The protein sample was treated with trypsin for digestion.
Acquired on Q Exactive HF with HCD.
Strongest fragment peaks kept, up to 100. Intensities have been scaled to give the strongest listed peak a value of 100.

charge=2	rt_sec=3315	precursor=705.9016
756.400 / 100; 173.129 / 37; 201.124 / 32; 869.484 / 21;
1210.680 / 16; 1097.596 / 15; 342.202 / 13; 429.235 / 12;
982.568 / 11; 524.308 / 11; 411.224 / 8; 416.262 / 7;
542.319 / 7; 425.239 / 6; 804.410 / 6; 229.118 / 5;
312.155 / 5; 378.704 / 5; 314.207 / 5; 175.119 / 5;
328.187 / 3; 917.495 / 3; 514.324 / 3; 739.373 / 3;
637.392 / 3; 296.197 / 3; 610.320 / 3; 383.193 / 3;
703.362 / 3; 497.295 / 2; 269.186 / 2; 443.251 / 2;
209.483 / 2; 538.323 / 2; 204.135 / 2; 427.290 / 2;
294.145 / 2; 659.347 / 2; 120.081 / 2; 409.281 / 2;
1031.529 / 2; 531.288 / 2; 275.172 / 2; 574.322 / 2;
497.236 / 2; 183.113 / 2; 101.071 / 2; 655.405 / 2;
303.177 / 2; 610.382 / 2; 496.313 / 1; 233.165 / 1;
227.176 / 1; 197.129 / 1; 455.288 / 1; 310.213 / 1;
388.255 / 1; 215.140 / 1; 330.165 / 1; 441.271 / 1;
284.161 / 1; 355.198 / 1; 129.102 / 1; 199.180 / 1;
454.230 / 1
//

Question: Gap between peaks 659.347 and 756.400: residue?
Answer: The spacing of 97.053 matches proline (P), whose residue mass is 97.053.

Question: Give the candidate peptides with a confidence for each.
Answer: TVLDLLPQDLQR (prob. 99%)

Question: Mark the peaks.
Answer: 101.071 [Imm-Q]; 173.129 [a2]; 175.119 [y1]; 183.113 [b2-H2O]; 199.180 [internal LL-CO]; 201.124 [b2]; 227.176 [internal LL]; 229.118 [internal LD]; 296.197 [b3-H2O]; 303.177 [y2]; 314.207 [b3]; 328.187 [internal VLD]; 342.202 [internal LDL]; 378.704 [y6++]; 411.224 [b4-H2O]; 416.262 [y3]; 429.235 [b4]; 441.271 [internal VLDL]; 454.230 [internal LPQD]; 455.288 [internal LDLL]; 514.324 [a5]; 524.308 [b5-H2O]; 531.288 [y4]; 542.319 [b5]; 637.392 [b6-H2O]; 655.405 [b6]; 659.347 [y5]; 739.373 [y6-NH3]; 756.400 [y6]; 869.484 [y7]; 982.568 [y8]; 1097.596 [y9]; 1210.680 [y10]

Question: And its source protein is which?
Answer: Uncharacterized RNA pseudouridine synthase slr0361 (slr0361, Q55578), residues 87 to 98.

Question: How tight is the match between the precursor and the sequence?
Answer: Taking 705.9012 as the calculated m/z, the error equals +0.6 ppm.

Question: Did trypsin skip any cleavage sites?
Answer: The peptide contains none.

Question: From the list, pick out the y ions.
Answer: y1, y2, y3, y4, y5, y6, y7, y8, y9 and y10.